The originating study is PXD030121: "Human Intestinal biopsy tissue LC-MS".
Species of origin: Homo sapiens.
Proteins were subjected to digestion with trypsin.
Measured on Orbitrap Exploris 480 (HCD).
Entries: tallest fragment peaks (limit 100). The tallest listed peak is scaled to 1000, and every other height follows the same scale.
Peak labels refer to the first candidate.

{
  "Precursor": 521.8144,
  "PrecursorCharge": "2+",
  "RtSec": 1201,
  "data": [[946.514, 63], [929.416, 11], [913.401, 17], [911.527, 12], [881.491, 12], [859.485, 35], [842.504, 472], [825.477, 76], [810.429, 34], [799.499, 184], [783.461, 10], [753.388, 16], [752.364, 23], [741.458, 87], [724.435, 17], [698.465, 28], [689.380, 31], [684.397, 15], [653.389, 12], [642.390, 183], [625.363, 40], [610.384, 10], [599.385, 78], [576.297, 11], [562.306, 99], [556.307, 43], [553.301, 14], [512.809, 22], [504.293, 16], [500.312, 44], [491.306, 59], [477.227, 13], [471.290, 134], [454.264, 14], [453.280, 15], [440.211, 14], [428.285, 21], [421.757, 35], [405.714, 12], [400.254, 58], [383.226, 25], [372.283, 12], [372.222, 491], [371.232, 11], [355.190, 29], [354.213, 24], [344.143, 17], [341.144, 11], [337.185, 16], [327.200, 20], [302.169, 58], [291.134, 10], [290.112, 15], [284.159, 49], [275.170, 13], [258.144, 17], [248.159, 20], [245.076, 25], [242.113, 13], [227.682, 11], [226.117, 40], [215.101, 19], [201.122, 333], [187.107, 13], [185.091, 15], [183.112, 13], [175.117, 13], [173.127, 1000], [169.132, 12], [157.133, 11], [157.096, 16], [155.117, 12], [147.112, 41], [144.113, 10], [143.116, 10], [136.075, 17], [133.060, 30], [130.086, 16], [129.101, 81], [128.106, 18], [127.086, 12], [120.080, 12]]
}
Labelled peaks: 129.10 = y1-H2O | 130.09 = y1-NH3 | 147.11 = y1 | 173.13 = a2 | 183.11 = b2-H2O | 201.12 = b2 | 226.12 = PQ internal | 258.14 = y2-NH3 | 275.17 = y2 | 284.16 = b3-H2O | 302.17 = b3 | 327.20 = b6-H2O 2+ | 354.21 = y3-H2O | 371.23 = y6 2+ | 372.22 = y3 | 383.23 = b4-H2O | 421.76 = y7 2+ | 453.28 = y4-H2O | 454.26 = y4-NH3 | 471.29 = y4 | 512.81 = parent-H2O 2+ | 625.36 = y5-NH3 | 642.39 = y5 | 653.39 = b6-H2O | 724.44 = y6-NH3 | 741.46 = y6 | 825.48 = y7-NH3 | 842.50 = y7
Proposed peptides:
1. TVTVK[Carbamyl]VPQK, probability 90%
Elemental formula: C46H83N13O14 | Calculated monoisotopic mass: 1041.6182 Da | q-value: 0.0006 | From protein: Aldehyde dehydrogenase, mitochondrial (ALDH2, P05091) | Location: 507-515 | Organism: Homo sapiens | Measured neutral mass: 1041.614 Da | Order not shown by the fragments: T1-V2